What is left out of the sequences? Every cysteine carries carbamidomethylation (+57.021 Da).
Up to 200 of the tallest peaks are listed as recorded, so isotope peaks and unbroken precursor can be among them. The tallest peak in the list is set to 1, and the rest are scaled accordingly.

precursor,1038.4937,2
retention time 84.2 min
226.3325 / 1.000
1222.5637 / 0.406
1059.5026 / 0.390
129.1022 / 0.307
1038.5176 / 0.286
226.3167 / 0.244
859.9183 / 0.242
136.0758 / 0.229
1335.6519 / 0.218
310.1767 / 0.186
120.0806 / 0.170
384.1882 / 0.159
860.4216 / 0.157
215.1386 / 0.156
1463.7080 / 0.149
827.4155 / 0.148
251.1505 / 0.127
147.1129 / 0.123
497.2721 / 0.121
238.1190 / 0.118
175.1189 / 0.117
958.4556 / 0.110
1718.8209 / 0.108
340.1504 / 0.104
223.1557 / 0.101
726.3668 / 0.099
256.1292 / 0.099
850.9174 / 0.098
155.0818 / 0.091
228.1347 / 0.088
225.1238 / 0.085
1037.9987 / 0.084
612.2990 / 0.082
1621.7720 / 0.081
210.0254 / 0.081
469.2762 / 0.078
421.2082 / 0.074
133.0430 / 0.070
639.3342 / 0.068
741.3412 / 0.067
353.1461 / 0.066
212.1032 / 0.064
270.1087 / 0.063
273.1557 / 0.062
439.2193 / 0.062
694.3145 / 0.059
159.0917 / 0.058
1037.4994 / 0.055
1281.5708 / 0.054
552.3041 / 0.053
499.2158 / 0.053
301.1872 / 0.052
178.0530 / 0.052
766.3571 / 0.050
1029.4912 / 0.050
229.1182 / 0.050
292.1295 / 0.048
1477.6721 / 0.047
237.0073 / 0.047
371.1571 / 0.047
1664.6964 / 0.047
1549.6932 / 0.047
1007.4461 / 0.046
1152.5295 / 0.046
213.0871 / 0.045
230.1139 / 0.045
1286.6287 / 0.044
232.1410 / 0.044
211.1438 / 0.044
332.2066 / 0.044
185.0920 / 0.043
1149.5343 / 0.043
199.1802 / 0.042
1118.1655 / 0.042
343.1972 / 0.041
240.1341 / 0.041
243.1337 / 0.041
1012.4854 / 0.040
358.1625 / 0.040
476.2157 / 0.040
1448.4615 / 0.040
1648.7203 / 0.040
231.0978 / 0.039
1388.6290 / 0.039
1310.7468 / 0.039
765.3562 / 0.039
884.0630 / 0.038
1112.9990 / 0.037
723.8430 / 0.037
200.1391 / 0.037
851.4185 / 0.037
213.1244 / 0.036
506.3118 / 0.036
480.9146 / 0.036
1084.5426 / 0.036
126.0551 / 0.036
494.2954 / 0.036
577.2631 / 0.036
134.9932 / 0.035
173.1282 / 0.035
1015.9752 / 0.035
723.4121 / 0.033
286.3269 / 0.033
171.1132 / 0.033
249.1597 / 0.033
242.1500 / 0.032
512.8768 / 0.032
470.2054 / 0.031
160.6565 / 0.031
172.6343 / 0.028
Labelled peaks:
mz,ion
147.1129,y1 +K
310.1767,y2 +Y
439.2193,y3 +E
552.3041,y4 +L
639.3342,y5 +S
726.3668,y6 +S
827.4155,y7 +T
958.4556,y8 +M
1059.5026,y9 +T
1222.5637,y10 +Y
1335.6519,y11 +L
1463.7080,y12 +Q
1621.7720,y14 +GT
1718.8209,y15 +P
859.9183,y15(2+)
243.1337,b2 +EI
358.1625,b3 +D
741.3412,b7
129.1022,y1-H2O
421.2082,y3-H2O
723.8430,y12-NH3(2+)
850.9174,y15-H2O(2+)
225.1238,b2-H2O
340.1504,b3-H2O
215.1386,a2
1029.4912,p-H2O(2+)
238.1190,int. PGT-H2O
256.1292,int. PGT
270.1087,int. DPG
343.1972,int. TQL
371.1571,int. DPGT
384.1882,int. PGTQ
497.2721,int. PGTQL
136.0758,Y immonium
851.4185,y15-H2O(2+) 13C
860.4216,y15(2+) 13C
Hits:
- EIDPGTQLYTMTSSLEYK (99%)
Calculated monoisotopic mass: 2074.9769 Da; Intensity explained: 47%; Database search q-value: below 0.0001; Protein's organism: Rattus norvegicus; Neutral mass: 2074.973 Da; Residues whose order the peaks leave open: E1-I2, G5-T6

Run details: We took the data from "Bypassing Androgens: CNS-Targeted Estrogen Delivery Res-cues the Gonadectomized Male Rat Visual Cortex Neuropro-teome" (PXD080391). Taxonomy: Rattus norvegicus. Visual cortex homogenized in 8 M urea, reduced, alkylated, trypsin digested, C18 cleanup; nanoLC on PepMap Neo C18 with Orbitrap Exploris 480, positive mode, DDA (90 min gradient) and DIA (60 min, variable 8 m/z windows). Sample details: strain: Brown Norway; material: visual cortex; treatment: orchiectomy. Enzyme used for proteolysis: trypsin. The data come from Orbitrap Exploris 480.